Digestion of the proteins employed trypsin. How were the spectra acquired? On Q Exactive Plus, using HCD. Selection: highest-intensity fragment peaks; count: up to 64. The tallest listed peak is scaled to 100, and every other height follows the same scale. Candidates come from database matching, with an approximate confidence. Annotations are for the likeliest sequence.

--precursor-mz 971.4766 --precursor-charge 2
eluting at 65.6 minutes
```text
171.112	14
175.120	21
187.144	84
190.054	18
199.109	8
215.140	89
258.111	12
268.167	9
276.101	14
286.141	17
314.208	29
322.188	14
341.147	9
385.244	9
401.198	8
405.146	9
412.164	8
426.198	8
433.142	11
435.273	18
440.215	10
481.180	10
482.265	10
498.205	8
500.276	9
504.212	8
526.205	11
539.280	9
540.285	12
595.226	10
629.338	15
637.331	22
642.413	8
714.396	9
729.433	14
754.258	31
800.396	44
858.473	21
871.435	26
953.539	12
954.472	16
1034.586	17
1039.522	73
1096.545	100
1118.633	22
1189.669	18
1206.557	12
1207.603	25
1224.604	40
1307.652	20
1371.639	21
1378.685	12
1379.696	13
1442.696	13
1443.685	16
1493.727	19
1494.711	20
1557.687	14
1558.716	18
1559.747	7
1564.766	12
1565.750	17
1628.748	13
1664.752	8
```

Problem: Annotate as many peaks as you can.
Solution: 1096.545 is y10, 215.140 is b2, 187.144 is a2, 1039.522 is y9, 800.396 is y6, 1224.604 is y11, 314.208 is b3, 871.435 is y7, 637.331 is y5, 175.120 is y1, 1371.639 is y12, 435.273 is y3, 286.141 is int VAD, 1443.685 is b15-CH4SO, 322.188 is y2, 171.112 is int VA, 276.101 is int M(+15.99)Q, 1628.748 is y15, 1379.696 is y13-CH4SO isotope, 1378.685 is y13-CH4SO, 258.111 is int ADA, 482.265 is b5-H2O, 405.146 is int ADAM(+15.99), 385.244 is b4, 500.276 is b5

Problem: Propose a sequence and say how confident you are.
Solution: TIVADAM(+15.99)QGPAAYSDLFR - almost certain, 99%

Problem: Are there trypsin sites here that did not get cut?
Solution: No site was missed.

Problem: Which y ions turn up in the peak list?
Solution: y1, y2, y3, y5, y6, y7, y9, y10, y11, y12 and y15.

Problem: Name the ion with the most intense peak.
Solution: At m/z 1096.545: y10, corresponding to the last 10 residues (GPAAYSDLFR), charge 1+.